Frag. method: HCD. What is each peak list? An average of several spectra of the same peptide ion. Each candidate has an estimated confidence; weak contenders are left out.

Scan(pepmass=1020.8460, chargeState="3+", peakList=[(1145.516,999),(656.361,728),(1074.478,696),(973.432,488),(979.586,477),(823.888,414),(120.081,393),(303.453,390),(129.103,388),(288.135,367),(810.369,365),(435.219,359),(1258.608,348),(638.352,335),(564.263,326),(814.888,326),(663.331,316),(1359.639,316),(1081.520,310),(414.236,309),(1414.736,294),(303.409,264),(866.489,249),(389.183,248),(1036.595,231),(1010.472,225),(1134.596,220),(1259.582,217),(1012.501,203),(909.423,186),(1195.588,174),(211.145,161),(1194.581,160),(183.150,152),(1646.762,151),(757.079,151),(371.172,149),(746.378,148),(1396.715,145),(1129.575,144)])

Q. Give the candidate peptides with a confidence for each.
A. ELKGEVPLIGFSGSPW(+3.99)TLATYM(+15.99)VEGGSSK
Probability correct: 99%

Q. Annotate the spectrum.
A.
imm(F)	120.081
y1-H2O	129.103
PL-CO internal	183.150
PL internal	211.145
PW(+3.99) internal	288.135
PW(+3.99)T-H2O internal	371.172
PW(+3.99)T internal	389.183
KGEV internal	414.236
y5	435.219
y6	564.263
b6-H2O	638.352
b6	656.361
y7	663.331
y8-CH4SO	746.378
y8	810.369
y15-H2O^2	814.888
y15^2	823.888
b8	866.489
y9-CH4SO	909.423
y9	973.432
b9	979.586
y10-CH4SO	1010.472
b10	1036.595
y10	1074.478
y11-CH4SO	1081.520
y11	1145.516
y23-NH3^2	1194.581
y12	1258.608
y13	1359.639
b14	1414.736
y15	1646.762

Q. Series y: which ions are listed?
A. y5, y6, y7, y8, y9, y10, y11, y12, y13 and y15.